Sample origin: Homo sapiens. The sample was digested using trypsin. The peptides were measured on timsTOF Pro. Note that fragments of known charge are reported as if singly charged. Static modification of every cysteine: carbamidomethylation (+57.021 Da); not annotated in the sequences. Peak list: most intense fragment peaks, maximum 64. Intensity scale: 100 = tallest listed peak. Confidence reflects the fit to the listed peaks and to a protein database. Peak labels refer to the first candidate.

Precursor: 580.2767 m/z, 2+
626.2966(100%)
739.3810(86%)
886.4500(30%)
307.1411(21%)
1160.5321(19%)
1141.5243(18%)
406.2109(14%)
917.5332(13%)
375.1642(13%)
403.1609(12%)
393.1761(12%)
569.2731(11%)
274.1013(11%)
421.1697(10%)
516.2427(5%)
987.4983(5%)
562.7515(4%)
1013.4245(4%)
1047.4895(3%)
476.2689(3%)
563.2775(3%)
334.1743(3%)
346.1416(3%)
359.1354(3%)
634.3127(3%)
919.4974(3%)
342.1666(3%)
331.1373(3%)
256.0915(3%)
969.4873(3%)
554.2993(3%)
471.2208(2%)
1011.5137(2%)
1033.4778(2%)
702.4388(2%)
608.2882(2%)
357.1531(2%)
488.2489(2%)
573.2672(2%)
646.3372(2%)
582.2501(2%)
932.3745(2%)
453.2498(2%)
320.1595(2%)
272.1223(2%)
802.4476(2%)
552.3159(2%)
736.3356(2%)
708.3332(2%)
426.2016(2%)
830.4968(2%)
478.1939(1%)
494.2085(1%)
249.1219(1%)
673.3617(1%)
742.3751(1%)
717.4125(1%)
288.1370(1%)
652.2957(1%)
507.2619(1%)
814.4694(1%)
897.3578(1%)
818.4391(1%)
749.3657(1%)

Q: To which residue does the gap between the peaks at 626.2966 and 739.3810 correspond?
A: Difference 113.0844, in line with leucine or isoleucine (L/I) (residue mass 113.0841).

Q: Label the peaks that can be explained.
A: [(307.1411, "y2"), (406.2109, "y3"), (569.2731, "y4"), (626.2966, "y5"), (739.3810, "y6"), (886.4500, "y7"), (987.4983, "y8"), (274.1013, "b3"), (421.1697, "b4"), (1013.4245, "b9"), (969.4873, "y8-H2O"), (256.0915, "b3-H2O"), (403.1609, "b4-H2O"), (516.2427, "b5-H2O"), (573.2672, "b6-H2O"), (736.3356, "b7-H2O"), (393.1761, "a4"), (249.1219, "TF internal"), (320.1595, "GYV internal"), (334.1743, "IGY internal")]

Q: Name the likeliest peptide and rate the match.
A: GDTFIGYVCK
Conf.: very strong, 99%
Could also be: none

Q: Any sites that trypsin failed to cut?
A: It has none.

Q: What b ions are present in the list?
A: b3, b4 and b9.

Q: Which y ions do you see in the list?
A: y2, y3, y4, y5, y6, y7 and y8.